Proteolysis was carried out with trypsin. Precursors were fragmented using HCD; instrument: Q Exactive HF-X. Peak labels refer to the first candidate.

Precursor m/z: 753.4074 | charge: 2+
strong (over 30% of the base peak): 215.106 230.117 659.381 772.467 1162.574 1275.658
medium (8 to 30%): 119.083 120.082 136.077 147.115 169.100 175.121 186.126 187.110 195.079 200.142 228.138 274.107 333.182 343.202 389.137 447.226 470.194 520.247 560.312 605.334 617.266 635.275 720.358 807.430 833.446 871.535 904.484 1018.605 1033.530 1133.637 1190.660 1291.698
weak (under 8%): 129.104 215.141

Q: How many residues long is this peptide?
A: 14 residues in total.

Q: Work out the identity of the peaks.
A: F immonium at 120.082 | y1-H2O at 129.104 | y1 at 147.115 | a2 at 187.110 | internal IN-CO at 200.142 | b2 at 215.106 | internal IN at 228.138 | internal DTG at 274.107 | y3 at 333.182 | internal DTGD at 389.137 | y4 at 447.226 | b5-H2O at 470.194 | y5 at 560.312 | b6-H2O at 617.266 | b6 at 635.275 | y6 at 659.381 | y7 at 772.467 | y8 at 871.535 | y9 at 1018.605 | y10 at 1133.637 | y11 at 1190.660 | y12 at 1291.698

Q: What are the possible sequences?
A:
#1 VDTGDFVIVINADK | confident

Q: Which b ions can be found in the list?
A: b2 and b6.